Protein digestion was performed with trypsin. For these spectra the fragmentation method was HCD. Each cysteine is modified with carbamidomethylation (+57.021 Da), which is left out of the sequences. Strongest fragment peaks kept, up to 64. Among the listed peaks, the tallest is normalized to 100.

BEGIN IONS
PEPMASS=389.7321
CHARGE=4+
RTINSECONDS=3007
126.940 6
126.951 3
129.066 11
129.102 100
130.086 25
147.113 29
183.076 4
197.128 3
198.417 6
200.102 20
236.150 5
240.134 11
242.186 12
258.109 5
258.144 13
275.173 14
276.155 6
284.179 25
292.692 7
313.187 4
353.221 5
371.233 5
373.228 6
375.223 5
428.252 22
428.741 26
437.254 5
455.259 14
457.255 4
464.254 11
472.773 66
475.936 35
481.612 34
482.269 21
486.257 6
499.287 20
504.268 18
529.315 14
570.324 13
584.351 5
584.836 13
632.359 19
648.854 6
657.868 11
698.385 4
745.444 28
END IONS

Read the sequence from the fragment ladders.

The precursor, m/z 389.7321 with charge state 4+, has neutral mass 1554.899 Da.

Take water plus a proton (19.018) as the start and read the y series from the C-terminus:
y1 147.113: +128.095 = K
y2 276.155: +129.042 = E
y3 375.223: +99.068 = V
y4 504.268: +129.045 = E
y5 632.359: +128.091 = K
y6 745.444: +113.085 = L/I
Delta mass, final y ion to intact peptide (MH+): 810.46 = a gap, not read here

With a proton (1.007) as the starting point, the b ladder from the N-terminus reads:
b2 242.186: +241.179 = tentatively K + L/I, order unknown
b3 371.233: +129.047 = E
b4 499.287: +128.054 = Q

b 499.287 plus y 745.444 differs from the neutral mass plus two protons by 312.18 = a mass that would fit R + R

Combined: (241.179 Da)EQ(312.18 Da)LKEVEK. These steps give only the mass of each gap. Each L may be isoleucine.

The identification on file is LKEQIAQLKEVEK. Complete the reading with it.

The gap of 241.179 is LK, calculated 241.179.
The gap of 312.18 is IAQ, calculated 312.180.
Whole peptide: calculated 1554.898 Da, measured 1554.899.

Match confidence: firm
Matched peaks: 129.102 y1-18, 130.086 y1-17, 147.113 y1, 200.102 internal-AQ, 242.186 b2, 258.109 internal-EQ, 258.144 y2-18, 276.155 y2, 313.187 internal-QIA, 353.221 b3-18, 371.233 b3, 373.228 y6^2, 375.223 y3, 428.252 y7-18^2, 428.741 y7-17^2, 437.254 y7^2, 472.773 y8^2, 481.612 y12^3, 486.257 y4-18, 499.287 b4, 504.268 y4, 529.315 y9^2, 584.836 y10-17^2, 632.359 y5, 657.868 y11^2, 745.444 y6